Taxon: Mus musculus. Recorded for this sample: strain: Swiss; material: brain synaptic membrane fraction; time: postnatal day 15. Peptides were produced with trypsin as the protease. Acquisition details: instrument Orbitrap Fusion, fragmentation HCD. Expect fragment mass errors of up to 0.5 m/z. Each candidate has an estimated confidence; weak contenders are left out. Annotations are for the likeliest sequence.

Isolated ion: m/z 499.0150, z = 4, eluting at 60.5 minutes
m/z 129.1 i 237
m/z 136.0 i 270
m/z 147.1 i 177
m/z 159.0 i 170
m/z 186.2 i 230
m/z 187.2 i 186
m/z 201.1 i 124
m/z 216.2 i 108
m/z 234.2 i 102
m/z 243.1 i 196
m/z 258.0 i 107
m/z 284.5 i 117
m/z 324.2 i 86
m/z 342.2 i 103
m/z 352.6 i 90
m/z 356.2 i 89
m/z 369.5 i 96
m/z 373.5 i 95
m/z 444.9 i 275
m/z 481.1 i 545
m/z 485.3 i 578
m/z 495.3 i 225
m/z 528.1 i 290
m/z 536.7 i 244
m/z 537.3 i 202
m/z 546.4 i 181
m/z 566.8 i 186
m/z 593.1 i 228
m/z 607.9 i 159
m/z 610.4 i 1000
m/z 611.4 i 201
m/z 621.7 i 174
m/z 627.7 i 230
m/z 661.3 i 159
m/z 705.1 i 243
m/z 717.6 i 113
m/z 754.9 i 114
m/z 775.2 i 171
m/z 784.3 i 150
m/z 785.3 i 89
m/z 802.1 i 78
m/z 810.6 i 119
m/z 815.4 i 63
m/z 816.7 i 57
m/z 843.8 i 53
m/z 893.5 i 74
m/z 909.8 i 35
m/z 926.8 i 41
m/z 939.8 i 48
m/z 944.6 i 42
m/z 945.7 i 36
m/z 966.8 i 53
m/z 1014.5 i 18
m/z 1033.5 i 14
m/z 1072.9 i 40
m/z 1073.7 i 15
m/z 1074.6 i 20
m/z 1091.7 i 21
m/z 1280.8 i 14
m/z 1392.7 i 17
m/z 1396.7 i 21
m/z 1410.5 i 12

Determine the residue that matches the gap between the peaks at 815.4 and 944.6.
Difference 129.2, in line with glutamate (E) (residue mass 129.0).

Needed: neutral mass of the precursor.
Take the m/z, subtract 1.00728, multiply what remains by 4, and you get 1992.031 Da.

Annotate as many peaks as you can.
y1 +K 147.1
y4 +RKD 546.4
y7 +VLG 815.4
y8 +E 944.6
y9^2+ +Q 536.7
y10^2+ +F 610.4
y12^2+ +TL 717.6
y13^2+ +D 775.2
y14^2+ +A 810.6
b2 +AS 159.0
b7 661.3
y1-18 129.1
b4-18 356.2

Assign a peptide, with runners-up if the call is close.
- ASNTADTLFQEVLGRKDK, high, 99%

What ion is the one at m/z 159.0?
Identity of m/z 159.0: b2 - the first 2 residues (AS), charge 1+.

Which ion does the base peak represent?
Ion y10^2+ is the peak at m/z 610.4: the last 10 residues (FQEVLGRKDK), charge 2+.